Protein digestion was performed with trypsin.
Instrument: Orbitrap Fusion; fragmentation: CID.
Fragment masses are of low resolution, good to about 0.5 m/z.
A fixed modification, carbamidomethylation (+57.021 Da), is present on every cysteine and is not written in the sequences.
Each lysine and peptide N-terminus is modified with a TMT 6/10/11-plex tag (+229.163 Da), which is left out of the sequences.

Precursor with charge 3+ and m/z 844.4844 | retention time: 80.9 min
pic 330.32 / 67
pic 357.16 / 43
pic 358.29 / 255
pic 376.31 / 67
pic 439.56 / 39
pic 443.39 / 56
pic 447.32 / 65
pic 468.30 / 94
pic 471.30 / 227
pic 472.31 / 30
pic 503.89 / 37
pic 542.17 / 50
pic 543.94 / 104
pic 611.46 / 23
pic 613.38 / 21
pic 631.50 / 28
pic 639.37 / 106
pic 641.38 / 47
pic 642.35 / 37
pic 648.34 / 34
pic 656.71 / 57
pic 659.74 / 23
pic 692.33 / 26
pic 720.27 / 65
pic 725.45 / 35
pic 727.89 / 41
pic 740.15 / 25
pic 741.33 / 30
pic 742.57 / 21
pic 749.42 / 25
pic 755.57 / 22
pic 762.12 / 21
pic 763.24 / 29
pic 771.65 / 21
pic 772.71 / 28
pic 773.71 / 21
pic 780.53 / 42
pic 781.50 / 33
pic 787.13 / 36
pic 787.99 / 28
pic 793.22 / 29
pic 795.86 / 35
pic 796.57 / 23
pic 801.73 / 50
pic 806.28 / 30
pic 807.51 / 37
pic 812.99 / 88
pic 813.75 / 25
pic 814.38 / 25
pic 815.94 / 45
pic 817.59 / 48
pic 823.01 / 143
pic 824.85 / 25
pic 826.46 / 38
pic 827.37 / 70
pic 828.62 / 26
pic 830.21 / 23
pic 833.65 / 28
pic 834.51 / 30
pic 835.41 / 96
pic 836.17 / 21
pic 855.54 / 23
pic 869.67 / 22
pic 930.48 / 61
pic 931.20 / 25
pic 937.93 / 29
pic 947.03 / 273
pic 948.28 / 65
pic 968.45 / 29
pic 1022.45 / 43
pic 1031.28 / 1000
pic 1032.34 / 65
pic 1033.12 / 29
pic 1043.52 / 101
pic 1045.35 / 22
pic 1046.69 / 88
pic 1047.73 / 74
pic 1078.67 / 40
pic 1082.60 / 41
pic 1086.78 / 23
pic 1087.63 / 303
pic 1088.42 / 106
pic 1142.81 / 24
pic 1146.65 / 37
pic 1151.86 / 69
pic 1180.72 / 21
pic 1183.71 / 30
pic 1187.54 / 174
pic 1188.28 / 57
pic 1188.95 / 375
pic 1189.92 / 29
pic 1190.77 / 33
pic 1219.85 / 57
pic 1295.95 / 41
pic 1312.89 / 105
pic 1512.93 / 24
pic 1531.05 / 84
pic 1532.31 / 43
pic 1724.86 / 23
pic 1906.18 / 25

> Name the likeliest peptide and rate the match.
QLPAPAAGAAAAPERPSVAEAK
Confidence: firm, 99%
Next best: n/a

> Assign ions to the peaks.
330.32 → a1+
358.29 → b1+
376.31 → y1+
443.39 → a2+
447.32 → y2+
468.30 → b8++
471.30 → b2+
472.31 → b2+ isotope
543.94 → y8++
611.46 → a4+
639.37 → b4+
692.33 → y11++
727.89 → y12++
807.51 → b6+
833.65 → y6+
930.48 → y7+
947.03 → y18++
1031.28 → y20++
1043.52 → b20++
1086.78 → y8+
1087.63 → y21++
1219.85 → b12+
1312.89 → y10+

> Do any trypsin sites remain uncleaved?
No.